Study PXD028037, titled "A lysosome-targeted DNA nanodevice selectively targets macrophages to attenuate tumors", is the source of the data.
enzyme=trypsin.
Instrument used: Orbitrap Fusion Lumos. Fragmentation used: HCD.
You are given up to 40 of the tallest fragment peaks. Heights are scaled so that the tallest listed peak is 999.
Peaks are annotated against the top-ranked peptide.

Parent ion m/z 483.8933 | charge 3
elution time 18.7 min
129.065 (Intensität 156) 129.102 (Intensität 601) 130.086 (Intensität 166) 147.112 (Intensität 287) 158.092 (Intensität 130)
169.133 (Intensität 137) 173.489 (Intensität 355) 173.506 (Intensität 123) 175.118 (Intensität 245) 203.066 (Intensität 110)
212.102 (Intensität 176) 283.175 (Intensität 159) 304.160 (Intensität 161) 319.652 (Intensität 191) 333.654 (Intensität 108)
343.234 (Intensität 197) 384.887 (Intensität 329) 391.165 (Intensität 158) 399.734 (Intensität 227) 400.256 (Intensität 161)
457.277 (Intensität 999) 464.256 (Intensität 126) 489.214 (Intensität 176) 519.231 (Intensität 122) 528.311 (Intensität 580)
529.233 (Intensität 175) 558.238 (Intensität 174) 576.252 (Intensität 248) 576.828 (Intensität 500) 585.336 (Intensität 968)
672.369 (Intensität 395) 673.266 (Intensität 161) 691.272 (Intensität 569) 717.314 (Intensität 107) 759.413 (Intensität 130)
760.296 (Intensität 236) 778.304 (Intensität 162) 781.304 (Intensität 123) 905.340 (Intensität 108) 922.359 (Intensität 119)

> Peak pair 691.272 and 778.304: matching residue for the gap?
gap=87.032; residue=serine (S); residue mass=87.032

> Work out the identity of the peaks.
{"129.065": "int. GA", "129.102": "y1-18", "130.086": "y1-17", "147.112": "y1", "203.066": "int. DS", "212.102": "int. GGP", "343.234": "y3", "400.256": "y4", "457.277": "y5", "489.214": "b4", "528.311": "y6", "558.238": "b5-18", "585.336": "y7", "672.369": "y8", "673.266": "b6-18", "691.272": "b6", "760.296": "b7-18", "778.304": "b7", "905.340": "b9-17", "922.359": "b9"}

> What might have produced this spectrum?
#1 KMNDSN(deam)SSGAGGPVK (confident, 98%)